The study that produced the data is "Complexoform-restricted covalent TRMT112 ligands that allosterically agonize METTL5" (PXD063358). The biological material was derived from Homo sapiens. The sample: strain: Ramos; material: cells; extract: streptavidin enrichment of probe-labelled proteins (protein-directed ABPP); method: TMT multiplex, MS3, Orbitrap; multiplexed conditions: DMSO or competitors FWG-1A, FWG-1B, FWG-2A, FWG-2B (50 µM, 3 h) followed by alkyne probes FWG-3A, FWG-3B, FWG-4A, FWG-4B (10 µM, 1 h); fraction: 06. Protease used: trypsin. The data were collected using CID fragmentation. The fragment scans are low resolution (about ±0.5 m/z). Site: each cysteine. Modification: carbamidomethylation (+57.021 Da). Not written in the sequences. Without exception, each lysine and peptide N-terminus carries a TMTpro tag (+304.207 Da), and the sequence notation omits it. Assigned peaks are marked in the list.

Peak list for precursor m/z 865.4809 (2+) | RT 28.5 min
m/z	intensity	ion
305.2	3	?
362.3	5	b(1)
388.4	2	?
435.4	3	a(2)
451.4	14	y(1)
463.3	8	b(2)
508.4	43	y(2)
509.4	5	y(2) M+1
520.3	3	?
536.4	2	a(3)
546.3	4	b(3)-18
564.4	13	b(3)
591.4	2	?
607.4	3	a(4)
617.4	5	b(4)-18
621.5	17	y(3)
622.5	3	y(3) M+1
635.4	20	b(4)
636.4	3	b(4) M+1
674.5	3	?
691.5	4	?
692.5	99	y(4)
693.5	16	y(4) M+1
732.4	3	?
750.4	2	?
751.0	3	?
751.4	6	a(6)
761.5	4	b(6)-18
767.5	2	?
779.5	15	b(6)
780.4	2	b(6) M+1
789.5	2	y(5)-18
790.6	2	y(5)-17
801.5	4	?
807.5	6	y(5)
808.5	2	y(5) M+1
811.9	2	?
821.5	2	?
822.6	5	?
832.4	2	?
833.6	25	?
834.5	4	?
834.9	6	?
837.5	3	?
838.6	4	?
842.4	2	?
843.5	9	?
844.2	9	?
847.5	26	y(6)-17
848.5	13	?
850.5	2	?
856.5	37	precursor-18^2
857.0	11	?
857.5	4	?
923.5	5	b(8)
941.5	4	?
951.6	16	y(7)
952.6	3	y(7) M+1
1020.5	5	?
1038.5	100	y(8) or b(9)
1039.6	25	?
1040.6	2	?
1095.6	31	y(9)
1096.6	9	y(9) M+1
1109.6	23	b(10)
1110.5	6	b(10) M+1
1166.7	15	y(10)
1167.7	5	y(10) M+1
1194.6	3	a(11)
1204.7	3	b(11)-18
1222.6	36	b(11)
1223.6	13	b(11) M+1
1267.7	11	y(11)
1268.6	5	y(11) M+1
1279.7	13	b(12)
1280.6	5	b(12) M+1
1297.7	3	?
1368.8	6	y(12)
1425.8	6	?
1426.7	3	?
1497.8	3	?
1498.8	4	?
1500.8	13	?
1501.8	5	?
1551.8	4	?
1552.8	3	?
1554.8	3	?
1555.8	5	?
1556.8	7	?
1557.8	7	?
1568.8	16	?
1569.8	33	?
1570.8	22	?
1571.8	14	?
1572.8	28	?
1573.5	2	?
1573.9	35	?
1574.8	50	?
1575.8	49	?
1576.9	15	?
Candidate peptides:
1. GTTAGSSGDALGK (prob. 0.99)
PTMs: only the fixed ones | Formula: C60[13C]14H126N16[15N]4O26 | Theoretical neutral mass: 1728.9503 Da | Bonds covered: 10 of 12 | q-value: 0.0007 | Source protein: Transcription factor E2-alpha (TCF3, P15923) | Residues: 322-334 | Taxon: Homo sapiens | Residues the ladder does not order: G5-S6, S7-G8